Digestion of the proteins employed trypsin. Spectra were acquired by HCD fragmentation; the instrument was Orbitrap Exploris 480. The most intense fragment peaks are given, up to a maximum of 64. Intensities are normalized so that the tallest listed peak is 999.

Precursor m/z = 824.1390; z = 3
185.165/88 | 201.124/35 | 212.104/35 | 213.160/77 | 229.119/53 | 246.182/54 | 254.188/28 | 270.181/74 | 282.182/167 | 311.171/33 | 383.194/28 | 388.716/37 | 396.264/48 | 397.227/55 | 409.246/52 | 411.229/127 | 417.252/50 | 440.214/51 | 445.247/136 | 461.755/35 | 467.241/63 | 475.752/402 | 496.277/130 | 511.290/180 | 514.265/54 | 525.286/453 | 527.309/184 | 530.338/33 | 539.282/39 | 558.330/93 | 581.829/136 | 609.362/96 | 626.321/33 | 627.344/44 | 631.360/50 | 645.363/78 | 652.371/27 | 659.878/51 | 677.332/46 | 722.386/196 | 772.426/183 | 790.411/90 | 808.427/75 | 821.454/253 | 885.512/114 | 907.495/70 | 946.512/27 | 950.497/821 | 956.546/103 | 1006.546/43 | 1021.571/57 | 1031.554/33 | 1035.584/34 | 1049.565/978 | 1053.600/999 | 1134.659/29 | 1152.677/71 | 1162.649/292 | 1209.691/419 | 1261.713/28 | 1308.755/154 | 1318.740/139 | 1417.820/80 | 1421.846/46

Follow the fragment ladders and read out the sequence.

The precursor is at m/z 824.1390, its charge is 3+, and its neutral mass is 2469.395 Da.

Here is the y series, read from the C-terminus and starting from water plus a proton (19.018):
y2 246.182: +227.164 = a gap that fits K + V (order open)
y3 409.246: +163.064 = Y
y4 496.277: +87.031 = S
y5 609.362: +113.085 = L/I
y6 772.426: +163.064 = Y
y7 885.512: +113.086 = L/I
y8 956.546: +71.034 = A
y9 1053.600: +97.054 = P
y10 1152.677: +99.077 = V
y11 1209.691: +57.014 = G
y12 1308.755: +99.064 = V
y13 1421.846: +113.091 = L/I
Intact peptide (MH+) less the final y ion: 1048.56 = residues not identified by this step

b series, N-terminal end first, starting from the mass of a proton (1.007):
b? 396.264: +395.257 = residues not identified by this step
b? 511.290: +115.026 = D
b? 722.386: +211.096 = a gap that fits N + P (order open)
b? 821.454: +99.068 = V
b? 950.497: +129.043 = E
b? 1049.565: +99.068 = V
b? 1162.649: +113.084 = L/I
b? 1261.713: +99.064 = V
b? 1318.740: +57.027 = G
b? 1417.820: +99.080 = V

Partial sequence: [395.257 Da]D[211.096 Da]VEVLVGVPALYLSY[227.164 Da]. L stands for leucine or isoleucine, which have the same mass.

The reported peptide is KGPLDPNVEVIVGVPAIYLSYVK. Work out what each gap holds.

395.257 = KGPL (calculated 395.253)
211.096 = PN (calculated 211.096)
227.164 = VK (calculated 227.163)
Its calculated mass is 2469.388 Da, and the precursor gives 2469.395.

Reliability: high, 99%
Peak annotations: 246.182 [y2 +VK]; 409.246 [y3 +Y]; 496.277 [y4 +S]; 609.362 [y5 +L]; 772.426 [y6 +Y]; 885.512 [y7 +I]; 956.546 [y8 +A]; 1053.600 [y9 +P]; 527.309 [y9++]; 1152.677 [y10 +V]; 1209.691 [y11 +G]; 1308.755 [y12 +V]; 1421.846 [y13 +I]; 396.264 [b4]; 511.290 [b5 +D]; 722.386 [b7 +PN]; 821.454 [b8 +V]; 411.229 [b8++]; 950.497 [b9 +E]; 475.752 [b9++]; 1049.565 [b10 +V]; 525.286 [b10++]; 1162.649 [b11 +I]; 581.829 [b11++]; 1261.713 [b12 +V]; 631.360 [b12++]; 1318.740 [b13 +G]; 659.878 [b13++]; 1417.820 [b14 +V]; 1035.584 [y9-H2O]; 1134.659 [y10-H2O]; 467.241 [b9-NH3++]; 1031.554 [b10-H2O]; 1021.571 [a10]; 185.165 [VI-CO internal]; 201.124 [LS internal]; 212.104 [PN internal]; 213.160 [VI internal]; 229.119 [LD internal]; 270.181 [IVG internal]; 282.182 [PAI internal]; 311.171 [PNV internal]; 383.194 [GPLD internal]; 440.214 [LDPN internal]; 445.247 [PAIY internal]; 539.282 [PNVEV internal]; 558.330 [PAIYL internal]; 645.363 [PAIYLS internal]; 652.371 [PNVEVI internal]